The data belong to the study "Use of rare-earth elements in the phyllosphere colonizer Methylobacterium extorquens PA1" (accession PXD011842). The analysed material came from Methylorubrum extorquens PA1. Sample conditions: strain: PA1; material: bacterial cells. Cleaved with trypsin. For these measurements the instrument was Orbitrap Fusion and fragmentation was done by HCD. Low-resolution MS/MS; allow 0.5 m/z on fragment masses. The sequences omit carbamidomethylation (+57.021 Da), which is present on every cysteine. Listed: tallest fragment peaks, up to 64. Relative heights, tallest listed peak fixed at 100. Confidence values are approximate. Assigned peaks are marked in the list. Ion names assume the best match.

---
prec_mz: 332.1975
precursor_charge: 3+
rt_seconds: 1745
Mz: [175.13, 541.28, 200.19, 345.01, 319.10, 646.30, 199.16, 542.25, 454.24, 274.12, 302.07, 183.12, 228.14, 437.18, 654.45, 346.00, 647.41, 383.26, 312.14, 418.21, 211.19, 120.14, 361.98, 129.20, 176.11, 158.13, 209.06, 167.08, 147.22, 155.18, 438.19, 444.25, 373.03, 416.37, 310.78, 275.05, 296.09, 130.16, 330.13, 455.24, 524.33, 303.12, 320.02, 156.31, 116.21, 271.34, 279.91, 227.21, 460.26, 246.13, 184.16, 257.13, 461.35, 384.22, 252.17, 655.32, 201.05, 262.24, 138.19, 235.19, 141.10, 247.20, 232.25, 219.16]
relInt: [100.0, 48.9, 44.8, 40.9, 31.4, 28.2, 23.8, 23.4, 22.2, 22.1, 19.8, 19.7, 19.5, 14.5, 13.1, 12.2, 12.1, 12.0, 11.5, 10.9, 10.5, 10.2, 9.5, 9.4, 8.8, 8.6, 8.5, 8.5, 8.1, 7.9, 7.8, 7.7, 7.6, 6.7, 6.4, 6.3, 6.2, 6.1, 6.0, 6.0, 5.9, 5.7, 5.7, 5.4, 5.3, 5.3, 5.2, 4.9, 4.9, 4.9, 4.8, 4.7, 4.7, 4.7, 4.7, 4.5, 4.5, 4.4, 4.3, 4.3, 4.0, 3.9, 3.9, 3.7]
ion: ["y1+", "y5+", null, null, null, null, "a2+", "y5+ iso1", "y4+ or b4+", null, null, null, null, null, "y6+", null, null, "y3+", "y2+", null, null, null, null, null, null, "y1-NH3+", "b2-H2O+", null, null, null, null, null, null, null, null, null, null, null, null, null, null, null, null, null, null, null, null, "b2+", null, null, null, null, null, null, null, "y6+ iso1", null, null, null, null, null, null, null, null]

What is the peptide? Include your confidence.
LLNLSAAHR, 98%